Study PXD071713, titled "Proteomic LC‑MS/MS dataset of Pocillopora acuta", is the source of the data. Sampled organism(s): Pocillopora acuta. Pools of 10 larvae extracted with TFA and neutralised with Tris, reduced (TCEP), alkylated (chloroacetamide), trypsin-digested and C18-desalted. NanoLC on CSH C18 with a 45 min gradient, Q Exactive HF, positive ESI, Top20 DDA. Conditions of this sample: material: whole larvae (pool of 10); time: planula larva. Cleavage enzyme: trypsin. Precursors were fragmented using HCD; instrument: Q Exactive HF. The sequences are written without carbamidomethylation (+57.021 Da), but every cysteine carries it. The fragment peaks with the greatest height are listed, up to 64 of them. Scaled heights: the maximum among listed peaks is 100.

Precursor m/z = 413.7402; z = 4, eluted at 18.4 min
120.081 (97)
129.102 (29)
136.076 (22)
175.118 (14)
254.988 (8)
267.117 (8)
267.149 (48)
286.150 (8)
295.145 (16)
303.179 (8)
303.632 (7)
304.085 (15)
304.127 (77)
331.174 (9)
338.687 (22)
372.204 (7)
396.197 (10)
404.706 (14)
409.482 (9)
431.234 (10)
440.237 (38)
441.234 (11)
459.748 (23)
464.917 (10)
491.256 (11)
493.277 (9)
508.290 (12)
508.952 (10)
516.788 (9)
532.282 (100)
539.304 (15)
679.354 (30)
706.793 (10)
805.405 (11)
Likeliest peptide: KLEHLIIEHVHQR, 99%
Mods: none
Formula: C74H122N24O19
Error: -0.1 ppm
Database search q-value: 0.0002
Stretches of unproven order: K1-H4
Peak labels: 175.118 y1 +R | 303.179 y2 +Q | 440.237 y3 +H | 539.304 y4 +V | 338.687 y5(2+) +H | 805.405 y6 +E | 459.748 y7(2+) +I | 508.290 b4 | 493.277 b12(3+) | 286.150 y2-NH3 | 491.256 b4-NH3 | 409.482 prec-NH3(4+)